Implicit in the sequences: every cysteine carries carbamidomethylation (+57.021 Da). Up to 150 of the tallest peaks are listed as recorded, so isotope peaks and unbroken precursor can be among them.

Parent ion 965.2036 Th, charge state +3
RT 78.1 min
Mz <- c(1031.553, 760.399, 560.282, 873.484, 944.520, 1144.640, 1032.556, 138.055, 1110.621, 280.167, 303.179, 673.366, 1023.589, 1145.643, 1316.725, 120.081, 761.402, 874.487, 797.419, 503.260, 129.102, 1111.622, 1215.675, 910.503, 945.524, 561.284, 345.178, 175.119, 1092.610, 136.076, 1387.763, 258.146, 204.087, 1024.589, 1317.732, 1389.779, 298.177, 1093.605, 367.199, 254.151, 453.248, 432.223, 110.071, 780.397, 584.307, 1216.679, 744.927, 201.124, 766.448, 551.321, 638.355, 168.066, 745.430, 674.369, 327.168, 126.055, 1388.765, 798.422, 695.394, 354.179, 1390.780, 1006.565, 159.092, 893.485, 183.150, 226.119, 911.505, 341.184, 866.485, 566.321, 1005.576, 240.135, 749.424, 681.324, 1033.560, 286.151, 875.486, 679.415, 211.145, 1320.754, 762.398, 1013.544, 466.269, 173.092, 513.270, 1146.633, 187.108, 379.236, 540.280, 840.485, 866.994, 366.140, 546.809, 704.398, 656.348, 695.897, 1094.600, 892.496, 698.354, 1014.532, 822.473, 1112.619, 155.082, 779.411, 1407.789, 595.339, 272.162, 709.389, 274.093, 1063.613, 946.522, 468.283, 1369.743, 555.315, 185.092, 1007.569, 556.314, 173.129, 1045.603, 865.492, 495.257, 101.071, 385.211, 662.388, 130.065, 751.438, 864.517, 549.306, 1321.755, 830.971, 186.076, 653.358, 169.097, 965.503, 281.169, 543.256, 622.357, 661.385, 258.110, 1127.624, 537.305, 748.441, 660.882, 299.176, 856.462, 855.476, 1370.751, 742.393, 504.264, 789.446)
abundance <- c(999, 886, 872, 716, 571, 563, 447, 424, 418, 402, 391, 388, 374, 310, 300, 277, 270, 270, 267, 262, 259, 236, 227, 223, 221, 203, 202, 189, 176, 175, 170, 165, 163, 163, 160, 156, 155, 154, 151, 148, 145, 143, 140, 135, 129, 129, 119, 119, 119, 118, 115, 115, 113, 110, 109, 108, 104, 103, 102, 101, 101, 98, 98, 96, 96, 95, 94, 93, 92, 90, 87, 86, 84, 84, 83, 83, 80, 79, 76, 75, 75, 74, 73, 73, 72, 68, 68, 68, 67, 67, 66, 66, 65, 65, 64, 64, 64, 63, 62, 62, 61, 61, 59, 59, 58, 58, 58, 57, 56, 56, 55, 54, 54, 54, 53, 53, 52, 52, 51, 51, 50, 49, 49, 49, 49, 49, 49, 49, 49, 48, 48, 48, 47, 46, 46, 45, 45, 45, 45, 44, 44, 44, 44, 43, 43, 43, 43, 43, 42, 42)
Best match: SGLSPAANVLLSPLSVATALSALSLGAEQR
ID confidence: 99%
Alternative assignments: none close
PTMs: none
Monoisotopic mass: 2892.5920 Da
Error: -1.1 ppm
Explained intensity: 75%
Peak assignments: immonium Q (101.071) | AT-18 internal (155.082) | PA internal (169.097) | AT internal (173.092) | LS-28 internal (173.129) | y1 (175.119) | PL-28 internal (183.150) | SP internal (185.092) | SV internal (187.108) | LS internal (201.124) | PL internal (211.145) | b3-18 (240.135) | VAT-18 internal (254.151) | EQ internal (258.110) | b3 (258.146) | VAT internal (272.162) | LSP-18 internal (280.167) | LSP-18 internal+i (281.169) | y2-17 (286.151) | LSP internal (298.177) | y2 (303.179) | b4-18 (327.168) | b4 (345.178) | PAAN internal (354.179) | SPLS internal (385.211) | y3 (432.223) | PAANV internal (453.248) | PLSVA internal (468.283) | b6-18 (495.257) | y4 (503.260) | y4+i (504.264) | b6 (513.270) | y5-17 (543.256) | a7 (556.314) | y5 (560.282) | y5+i (561.284) | b7 (584.307) | y6 (673.366) | y6+i (674.369) | b8-17 (681.324) | b8 (698.354) | y7-18 (742.393) | y7 (760.399) | y7+i (761.402) | b9-18 (779.411) | b9-17 (780.397) | b9 (797.419) | b9+i (798.422) | y8-18 (855.476) | y8-17 (856.462) | y8 (873.484) | y8+i (874.487) | y8+2i (875.486) | y18^2 (892.496) | b10-17 (893.485) | b10 (910.503) | b10+i (911.505) | y9 (944.520) | y9+i (945.524) | y9+2i (946.522) | b11-18 (1005.576) | b11-17 (1006.565) | b11-17+i (1007.569) | y10-18 (1013.544) | y10-17 (1014.532) | b11 (1023.589) | b11+i (1024.589) | y10 (1031.553) | y10+i (1032.556) | y10+2i (1033.560) | b12-18 (1092.610) | b12-18+i (1093.605) | b12-18+2i (1094.600) | b12 (1110.621) | b12+i (1111.622) | b12+2i (1112.619) | y11 (1144.640) | y11+i (1145.643) | y12 (1215.675) | y12+i (1216.679) | y13 (1316.725) | y13+i (1317.732) | b14 (1320.754) | b14+i (1321.755) | y14-18 (1369.743) | y14-18+i (1370.751) | y14 (1387.763) | y14+i (1388.765) | b15-18 (1389.779) | b15-18+i (1390.780) | b15 (1407.789)

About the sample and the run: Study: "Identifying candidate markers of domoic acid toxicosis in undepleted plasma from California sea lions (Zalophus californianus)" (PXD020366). This one is from Zalophus californianus. Recorded for this sample: material: plasma, undepleted. The protease used was trypsin. These spectra were measured on Orbitrap Fusion Lumos.